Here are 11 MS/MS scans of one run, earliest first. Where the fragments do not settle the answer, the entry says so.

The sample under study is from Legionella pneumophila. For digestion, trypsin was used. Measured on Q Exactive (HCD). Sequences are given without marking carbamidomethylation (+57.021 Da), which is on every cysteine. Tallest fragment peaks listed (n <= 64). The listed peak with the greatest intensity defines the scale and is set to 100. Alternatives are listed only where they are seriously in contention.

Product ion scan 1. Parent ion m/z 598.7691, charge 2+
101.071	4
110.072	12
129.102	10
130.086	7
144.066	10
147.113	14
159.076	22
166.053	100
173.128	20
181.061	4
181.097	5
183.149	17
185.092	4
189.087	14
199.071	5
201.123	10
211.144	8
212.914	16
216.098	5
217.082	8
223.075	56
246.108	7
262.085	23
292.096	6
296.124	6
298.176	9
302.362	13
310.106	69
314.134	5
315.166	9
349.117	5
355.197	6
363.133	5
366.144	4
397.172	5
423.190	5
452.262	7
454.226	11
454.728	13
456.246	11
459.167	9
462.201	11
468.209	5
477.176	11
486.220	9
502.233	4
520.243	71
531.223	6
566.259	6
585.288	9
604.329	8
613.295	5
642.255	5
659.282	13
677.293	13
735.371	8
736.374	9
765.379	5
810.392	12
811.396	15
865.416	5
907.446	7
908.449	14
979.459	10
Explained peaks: 147.11 (y(1) +K), 604.33 (y(5)), 735.37 (y(6) +M), 217.08 (b(2) +DT), 129.10 (y(1)-H2O), 130.09 (y(1)-NH3), 199.07 (b(2)-H2O), 189.09 (a(2)), 101.07 (Q immonium), 736.37 (y(6) iso1)
Leading candidate: DTNEMEQTVK via the M+2 peak (likely, 65%); alternatively DTN[Deamidated]EMEQTVK via the M+1 peak (unlikely, 5%)
Measured neutral mass: 1195.524 Da (M+2 peak)

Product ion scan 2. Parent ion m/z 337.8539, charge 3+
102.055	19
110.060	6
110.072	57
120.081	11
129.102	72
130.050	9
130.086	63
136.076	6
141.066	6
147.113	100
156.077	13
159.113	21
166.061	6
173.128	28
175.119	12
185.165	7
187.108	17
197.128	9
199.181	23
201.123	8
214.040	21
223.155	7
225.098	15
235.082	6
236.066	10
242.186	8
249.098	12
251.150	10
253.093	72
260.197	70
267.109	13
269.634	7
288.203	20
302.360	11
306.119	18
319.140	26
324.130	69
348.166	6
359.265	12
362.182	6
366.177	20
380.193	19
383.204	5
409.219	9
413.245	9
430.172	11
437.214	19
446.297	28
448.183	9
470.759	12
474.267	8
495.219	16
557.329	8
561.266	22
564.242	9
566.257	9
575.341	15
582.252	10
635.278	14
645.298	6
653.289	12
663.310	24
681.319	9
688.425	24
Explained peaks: 147.11 (y(1) +K), 260.20 (y(2) +I), 359.27 (y(3) +V), 446.30 (y(4) +S), 575.34 (y(5) +E), 688.43 (y(6) +L), 413.25 (y(7)²⁺ +H), 470.76 (y(8)²⁺ +D), 324.13 (b(3) +ADH), 437.21 (b(4) +L), 566.26 (b(5) +E), 653.29 (b(6) +S), 129.10 (y(1)-H2O), 130.09 (y(1)-NH3), 242.19 (y(2)-H2O), 557.33 (y(5)-H2O), 306.12 (b(3)-H2O), 635.28 (b(6)-H2O), 409.22 (a(4)), 159.11 (SV-CO internal), 187.11 (SV internal), 223.16 (HL-CO internal), 225.10 (DH-CO internal), 251.15 (HL internal), 253.09 (DH internal), 362.18 (HLE-H2O internal), 366.18 (DHL internal), 380.19 (HLE internal), 495.22 (DHLE internal), 102.06 (E immonium), 110.07 (H immonium)
Leading candidate: ADHLESVIK (confident, 99%)
Modifications: none
Formula: C44H74N12O15
Share of listed intensity explained: 69%
Backbone bonds with an ion: 8 of 8
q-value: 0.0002
Measured neutral mass: 1010.540 Da
Residues whose order the peaks leave open: none

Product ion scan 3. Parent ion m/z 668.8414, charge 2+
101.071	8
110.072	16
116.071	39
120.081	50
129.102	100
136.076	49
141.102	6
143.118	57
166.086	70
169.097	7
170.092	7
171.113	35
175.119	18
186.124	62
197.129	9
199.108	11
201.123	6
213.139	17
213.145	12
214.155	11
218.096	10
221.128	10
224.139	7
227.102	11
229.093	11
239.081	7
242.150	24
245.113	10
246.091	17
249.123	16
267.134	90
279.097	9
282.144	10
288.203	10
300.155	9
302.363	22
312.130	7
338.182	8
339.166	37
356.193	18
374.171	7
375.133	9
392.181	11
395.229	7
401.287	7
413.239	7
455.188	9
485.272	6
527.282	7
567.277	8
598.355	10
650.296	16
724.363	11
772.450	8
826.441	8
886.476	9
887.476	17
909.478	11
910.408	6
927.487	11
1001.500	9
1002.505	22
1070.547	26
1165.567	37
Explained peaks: 175.12 (y(1) +R), 288.20 (y(2) +L), 401.29 (y(3) +L), 886.48 (y(7)), 1001.50 (y(8) +D), 171.11 (b(2) +AV), 143.12 (a(2)), 101.07 (Q immonium), 136.08 (Y immonium), 887.48 (y(7) iso1), 1002.51 (y(8) iso1)
Leading candidate: AVYDDNQQLLR via the M+2 peak (likely, 80%)
Measured neutral mass: 1335.668 Da (M+2 peak)

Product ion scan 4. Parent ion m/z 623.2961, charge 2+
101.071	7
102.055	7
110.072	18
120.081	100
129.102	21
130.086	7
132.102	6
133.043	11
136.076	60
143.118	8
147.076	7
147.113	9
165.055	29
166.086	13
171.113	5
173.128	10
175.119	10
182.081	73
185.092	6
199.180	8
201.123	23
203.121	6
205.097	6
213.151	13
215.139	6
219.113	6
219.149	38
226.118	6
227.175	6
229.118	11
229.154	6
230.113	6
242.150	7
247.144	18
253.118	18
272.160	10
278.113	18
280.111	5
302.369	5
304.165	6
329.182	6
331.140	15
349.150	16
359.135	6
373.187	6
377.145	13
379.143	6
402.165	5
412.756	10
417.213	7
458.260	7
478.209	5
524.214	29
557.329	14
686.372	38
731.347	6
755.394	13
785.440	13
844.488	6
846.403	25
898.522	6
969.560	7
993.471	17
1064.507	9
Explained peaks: 182.08 (y(1) +Y), 253.12 (y(2) +A), 458.26 (b(4)), 557.33 (b(5) +V), 686.37 (b(6) +E), 846.40 (b(7) +C), 993.47 (b(8) +F), 1064.51 (b(9) +A), 379.14 (CFA internal), 102.06 (E immonium), 120.08 (F immonium), 133.04 (C(cam) immonium), 136.08 (Y immonium)
Leading candidate: KSEIVECFAY (confident, 99%)
Modifications: only the fixed ones
Formula: C56H84N12O18S
Share of listed intensity explained: 42%
Backbone bonds with an ion: 6 of 9
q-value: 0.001
Measured neutral mass: 1244.578 Da
Residues whose order the peaks leave open: K1-I4

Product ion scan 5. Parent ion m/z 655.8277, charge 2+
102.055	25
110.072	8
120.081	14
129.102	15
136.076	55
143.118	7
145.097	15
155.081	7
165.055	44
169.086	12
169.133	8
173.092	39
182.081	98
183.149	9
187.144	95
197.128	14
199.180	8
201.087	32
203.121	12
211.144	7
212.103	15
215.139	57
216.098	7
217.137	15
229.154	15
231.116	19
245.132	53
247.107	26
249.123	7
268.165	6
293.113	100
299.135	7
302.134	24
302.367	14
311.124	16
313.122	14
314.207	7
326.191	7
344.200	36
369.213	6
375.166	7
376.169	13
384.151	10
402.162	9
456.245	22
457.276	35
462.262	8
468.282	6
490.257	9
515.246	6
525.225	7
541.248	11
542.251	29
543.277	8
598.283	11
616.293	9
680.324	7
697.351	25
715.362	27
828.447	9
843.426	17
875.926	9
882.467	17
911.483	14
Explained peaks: 182.08 (y(1) +Y), 311.12 (y(2) +E), 215.14 (b(2) +TL), 314.21 (b(3) +V), 543.28 (b(5) +ND), 715.36 (b(7) +TA), 828.45 (b(8) +I), 293.11 (y(2)-H2O), 197.13 (b(2)-H2O), 697.35 (b(7)-H2O), 911.48 (b(9)-H2O), 187.14 (a(2)), 145.10 (TA-CO internal), 155.08 (TA-H2O internal), 173.09 (TA internal), 201.09 (AE internal), 302.13 (TAE internal), 402.16 (NDTA internal), 102.06 (E immonium), 136.08 (Y immonium)
Leading candidate: TLVNDTAITAEY (confident, 99%)
Modifications: none
Formula: C57H91N13O22
Share of listed intensity explained: 52%
Backbone bonds with an ion: 7 of 11
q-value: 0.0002
Measured neutral mass: 1309.641 Da
Residues whose order the peaks leave open: T1-L2, N4-D5, T6-A7, T9-A10

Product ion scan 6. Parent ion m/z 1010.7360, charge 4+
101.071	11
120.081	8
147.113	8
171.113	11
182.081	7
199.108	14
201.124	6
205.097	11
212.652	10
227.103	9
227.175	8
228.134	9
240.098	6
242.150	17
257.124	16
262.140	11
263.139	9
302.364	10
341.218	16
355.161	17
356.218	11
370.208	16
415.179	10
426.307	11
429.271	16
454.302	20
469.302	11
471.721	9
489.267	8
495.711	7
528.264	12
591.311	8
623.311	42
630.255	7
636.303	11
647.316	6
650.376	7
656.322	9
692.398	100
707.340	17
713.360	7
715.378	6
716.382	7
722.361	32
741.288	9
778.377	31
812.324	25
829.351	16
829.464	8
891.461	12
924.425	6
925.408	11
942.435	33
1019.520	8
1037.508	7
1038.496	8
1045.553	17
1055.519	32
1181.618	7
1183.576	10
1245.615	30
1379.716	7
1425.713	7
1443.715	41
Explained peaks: no assignments
Leading candidate: unidentified
Measured neutral mass: 4038.915 Da

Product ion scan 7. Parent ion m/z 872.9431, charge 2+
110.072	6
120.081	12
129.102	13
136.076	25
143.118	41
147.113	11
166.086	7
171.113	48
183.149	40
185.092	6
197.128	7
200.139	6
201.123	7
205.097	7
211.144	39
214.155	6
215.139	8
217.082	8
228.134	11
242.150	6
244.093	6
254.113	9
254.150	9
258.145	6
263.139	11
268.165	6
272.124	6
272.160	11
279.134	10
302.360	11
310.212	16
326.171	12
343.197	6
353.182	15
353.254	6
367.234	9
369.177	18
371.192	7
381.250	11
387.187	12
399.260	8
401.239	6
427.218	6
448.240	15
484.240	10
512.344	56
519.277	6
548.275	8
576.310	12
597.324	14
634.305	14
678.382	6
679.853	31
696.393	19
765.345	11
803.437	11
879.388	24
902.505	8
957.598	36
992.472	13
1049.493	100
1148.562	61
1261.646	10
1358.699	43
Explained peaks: 147.11 (y(1) +K), 448.24 (y(4) +TAE), 634.31 (y(6) +GQ[Deamidated]), 765.35 (y(7) +M), 879.39 (y(8) +N), 992.47 (y(9) +L), 1049.49 (y(10) +G), 1148.56 (y(11) +V), 1261.65 (y(12) +I), 1358.70 (y(13) +P), 679.85 (y(13)²⁺), 171.11 (b(2) +GL), 272.16 (b(3) +T), 387.19 (b(4) +D), 484.24 (b(5) +P), 597.32 (b(6) +I), 696.39 (b(7) +V), 129.10 (y(1)-H2O), 258.15 (y(2)-H2O), 254.15 (b(3)-H2O), 369.18 (b(4)-H2O), 678.38 (b(7)-H2O), 143.12 (a(2)), 183.15 (PI-CO internal), 197.13 (LT-H2O internal), 200.14 (LN-CO internal), 211.14 (PI internal), 215.14 (LT internal), 217.08 (TD internal), 228.13 (LN internal), 310.21 (PIV internal), 326.17 (DPI internal), 367.23 (PIVG internal), 427.22 (LTDP internal)
Leading candidate: GLTDPIVGLNMGQ[Deamidated]TAEK (confident, 98%)
Modifications: deamidation on Q13
Formula: C74H125N19O27S
Share of listed intensity explained: 67%
Backbone bonds with an ion: 12 of 16
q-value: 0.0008
Measured neutral mass: 1743.872 Da
Residues whose order the peaks leave open: G1-L2, G12-Q13, T14-E16

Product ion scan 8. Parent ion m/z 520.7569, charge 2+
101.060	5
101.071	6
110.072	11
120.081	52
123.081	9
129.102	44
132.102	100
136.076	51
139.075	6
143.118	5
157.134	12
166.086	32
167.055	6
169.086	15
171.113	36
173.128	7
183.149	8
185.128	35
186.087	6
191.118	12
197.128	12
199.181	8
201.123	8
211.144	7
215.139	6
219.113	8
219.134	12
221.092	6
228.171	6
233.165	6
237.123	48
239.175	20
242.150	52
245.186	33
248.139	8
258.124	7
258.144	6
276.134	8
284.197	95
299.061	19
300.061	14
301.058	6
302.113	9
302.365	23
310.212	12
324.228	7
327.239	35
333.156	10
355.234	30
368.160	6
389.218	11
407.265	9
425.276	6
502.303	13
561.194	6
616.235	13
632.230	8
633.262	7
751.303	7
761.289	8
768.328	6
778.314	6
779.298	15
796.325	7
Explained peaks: 132.10 (y(1) +L), 245.19 (y(2) +L), 219.11 (b(2) +FA), 333.16 (b(3) +N), 633.26 (b(7)), 796.33 (b(8) +Y), 616.24 (b(7)-NH3), 778.31 (b(8)-H2O), 779.30 (b(8)-NH3), 191.12 (a(2)), 768.33 (a(8)), 120.08 (F immonium), 136.08 (Y immonium)
Leading candidate: FANAGDGYLL (confident, 99%)
Modifications: none
Formula: C48H69N11O15
Share of listed intensity explained: 29%
Backbone bonds with an ion: 5 of 9
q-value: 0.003
Measured neutral mass: 1039.499 Da
Residues whose order the peaks leave open: F1-A2, A4-G7

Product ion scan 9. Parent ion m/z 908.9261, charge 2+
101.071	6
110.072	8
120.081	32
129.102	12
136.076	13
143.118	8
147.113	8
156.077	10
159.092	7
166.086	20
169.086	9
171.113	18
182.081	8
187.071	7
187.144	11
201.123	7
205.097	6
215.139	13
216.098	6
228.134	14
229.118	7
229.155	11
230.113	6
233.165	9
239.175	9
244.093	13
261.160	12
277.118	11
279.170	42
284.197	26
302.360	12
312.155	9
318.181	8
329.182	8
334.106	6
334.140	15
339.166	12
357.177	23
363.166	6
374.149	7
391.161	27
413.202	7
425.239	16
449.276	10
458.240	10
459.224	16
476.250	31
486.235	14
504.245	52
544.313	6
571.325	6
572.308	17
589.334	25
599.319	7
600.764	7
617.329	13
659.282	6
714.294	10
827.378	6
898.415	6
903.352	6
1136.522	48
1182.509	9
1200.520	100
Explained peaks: 156.08 (y(1) +H), 374.15 (y(3) +AM[Oxidation]), 659.28 (y(6) +GDI), 903.35 (y(8) +DE), 1200.52 (y(11) +PSL), 600.76 (y(11)²⁺), 171.11 (b(2) +LG), 228.13 (b(3) +G), 357.18 (b(4) +E), 504.25 (b(5) +F), 617.33 (b(6) +I), 1136.52 (y(11)-CH4SO), 1182.51 (y(11)-H2O), 339.17 (b(4)-H2O), 486.24 (b(5)-H2O), 599.32 (b(6)-H2O), 143.12 (a(2)), 329.18 (a(4)), 476.25 (a(5)), 589.33 (a(6)), 244.09 (GGE internal), 334.14 (GEF internal), 391.16 (GGEF internal), 413.20 (PSLD internal), 110.07 (H immonium), 120.08 (F immonium)
Leading candidate: LGGEFIPSLDEGDIAM[Oxidation]H (confident, 99%)
Modifications: oxidation on M16
Formula: C79H121N19O28S
Share of listed intensity explained: 56%
Backbone bonds with an ion: 9 of 16
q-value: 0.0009
Measured neutral mass: 1815.838 Da
Residues whose order the peaks leave open: L1-G2, P7-L9, D10-E11, G12-I14, A15-M16

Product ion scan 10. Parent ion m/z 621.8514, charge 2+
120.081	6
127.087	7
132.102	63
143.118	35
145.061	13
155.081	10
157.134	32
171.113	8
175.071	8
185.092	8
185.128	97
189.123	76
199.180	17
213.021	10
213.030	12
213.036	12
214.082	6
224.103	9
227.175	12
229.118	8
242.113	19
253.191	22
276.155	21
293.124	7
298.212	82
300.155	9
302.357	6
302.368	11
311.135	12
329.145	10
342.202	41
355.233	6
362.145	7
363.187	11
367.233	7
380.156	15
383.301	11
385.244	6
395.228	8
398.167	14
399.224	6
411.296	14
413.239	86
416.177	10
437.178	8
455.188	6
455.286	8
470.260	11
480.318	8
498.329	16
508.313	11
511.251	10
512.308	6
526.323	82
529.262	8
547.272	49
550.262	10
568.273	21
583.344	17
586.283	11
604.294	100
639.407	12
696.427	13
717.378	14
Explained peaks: 132.10 (y(1) +L), 189.12 (y(2) +G), 276.16 (y(3) +S), 363.19 (y(4) +S), 547.27 (y(6) +PS), 604.29 (y(7) +G), 717.38 (y(8) +I), 185.13 (b(2) +IA), 298.21 (b(3) +I), 411.30 (b(4) +I), 526.32 (b(5) +D), 639.41 (b(6) +I), 696.43 (b(7) +G), 171.11 (y(2)-H2O), 529.26 (y(6)-H2O), 586.28 (y(7)-H2O), 508.31 (b(5)-H2O), 157.13 (a(2)), 383.30 (a(4)), 498.33 (a(5)), 127.09 (GP-CO internal), 145.06 (SG internal), 155.08 (GP internal), 175.07 (SS internal), 185.09 (PS internal), 199.18 (II-CO internal), 224.10 (GPS-H2O internal), 227.18 (II internal), 229.12 (ID internal), 242.11 (GPS internal), 329.15 (GPSS internal), 342.20 (IID internal), 399.22 (IDIG internal), 413.24 (AIID internal), 416.18 (PSSSG internal), 455.29 (IIDI internal)
Leading candidate: IAIIDIGPSSSGL (confident, 99%)
Modifications: none
Formula: C55H95N13O19
Share of listed intensity explained: 76%
Backbone bonds with an ion: 10 of 12
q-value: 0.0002
Measured neutral mass: 1241.688 Da
Residues whose order the peaks leave open: I1-A2, P8-S9

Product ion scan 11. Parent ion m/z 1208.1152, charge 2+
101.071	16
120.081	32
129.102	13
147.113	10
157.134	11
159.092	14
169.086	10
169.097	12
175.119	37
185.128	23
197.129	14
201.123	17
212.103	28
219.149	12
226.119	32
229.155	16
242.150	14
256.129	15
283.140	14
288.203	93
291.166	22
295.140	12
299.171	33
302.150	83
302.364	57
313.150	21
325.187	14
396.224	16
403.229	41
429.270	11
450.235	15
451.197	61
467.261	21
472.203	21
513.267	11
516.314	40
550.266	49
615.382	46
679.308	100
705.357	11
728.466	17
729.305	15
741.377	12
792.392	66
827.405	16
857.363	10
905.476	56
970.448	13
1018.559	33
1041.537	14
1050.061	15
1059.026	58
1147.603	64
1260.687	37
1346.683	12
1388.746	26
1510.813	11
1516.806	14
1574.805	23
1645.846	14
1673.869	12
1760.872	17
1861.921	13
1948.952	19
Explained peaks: 175.12 (y(1) +R), 288.20 (y(2) +I), 403.23 (y(3) +D), 516.31 (y(4) +I), 615.38 (y(5) +V), 728.47 (y(6) +I), 1346.68 (y(12)), 741.38 (b(7)), 1041.54 (y(19)-NH3²⁺), 201.12 (a(2)), 295.14 (SPQ-H2O internal), 299.17 (NAI internal), 313.15 (SPQ internal), 101.07 (Q immonium)
Leading candidate: EVSPQSLVDLM[Oxidation]NN[Deamidated]GNAIVIDIR via the M+1 peak (likely, 70%); alternatively EVSPQSLVDLM[Oxidation]N[Deamidated]NGNAIVIDIR via the M+1 peak (unlikely, 10%); alternatively EVSPQSLVDLM[Oxidation]NNGN[Deamidated]AIVIDIR via the M+1 peak (unlikely, 10%)
Taxon: Legionella pneumophila
Measured neutral mass: 2414.216 Da (M+1 peak)